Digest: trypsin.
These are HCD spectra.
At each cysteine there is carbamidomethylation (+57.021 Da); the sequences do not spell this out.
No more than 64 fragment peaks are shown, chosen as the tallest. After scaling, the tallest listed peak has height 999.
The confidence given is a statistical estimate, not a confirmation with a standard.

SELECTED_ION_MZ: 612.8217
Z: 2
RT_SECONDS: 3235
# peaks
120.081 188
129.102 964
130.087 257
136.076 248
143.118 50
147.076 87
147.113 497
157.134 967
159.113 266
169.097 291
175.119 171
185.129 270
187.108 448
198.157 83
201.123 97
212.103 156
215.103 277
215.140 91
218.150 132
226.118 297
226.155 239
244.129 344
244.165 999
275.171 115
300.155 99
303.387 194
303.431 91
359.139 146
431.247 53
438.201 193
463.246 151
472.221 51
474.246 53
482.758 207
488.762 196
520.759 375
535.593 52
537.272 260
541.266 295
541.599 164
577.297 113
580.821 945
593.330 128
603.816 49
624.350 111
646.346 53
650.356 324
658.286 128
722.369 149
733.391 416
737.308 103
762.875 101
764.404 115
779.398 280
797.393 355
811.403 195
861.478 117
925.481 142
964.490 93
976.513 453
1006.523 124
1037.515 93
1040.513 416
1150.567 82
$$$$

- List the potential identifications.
  AIDKM(+15.99)IVM(+15.99)GSK - 99%

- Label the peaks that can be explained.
  157.134 -> a2 | 129.102 -> y1-H2O | 580.821 -> precursor-CH4SO++ | 147.113 -> y1 | 976.513 -> y9-CH4SO | 733.391 -> y7-CH4SO | 1040.513 -> y9 | 520.759 -> y9++ | 797.393 -> y7 | 650.356 -> y6 | 185.129 -> b2 | 537.272 -> y5 | 130.087 -> y1-NH3 | 488.762 -> y9-CH4SO++ | 438.201 -> y4 | 463.246 -> y8++ | 925.481 -> y8 | 577.297 -> y10++ | 300.155 -> b3 | 431.247 -> y8-CH4SO++ | 603.816 -> precursor-H2O++

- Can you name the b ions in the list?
  b2 and b3.

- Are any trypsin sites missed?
  The number of missed sites is 1: after K4.

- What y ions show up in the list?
  y1, y4, y5, y6, y7, y8, y9 and y10.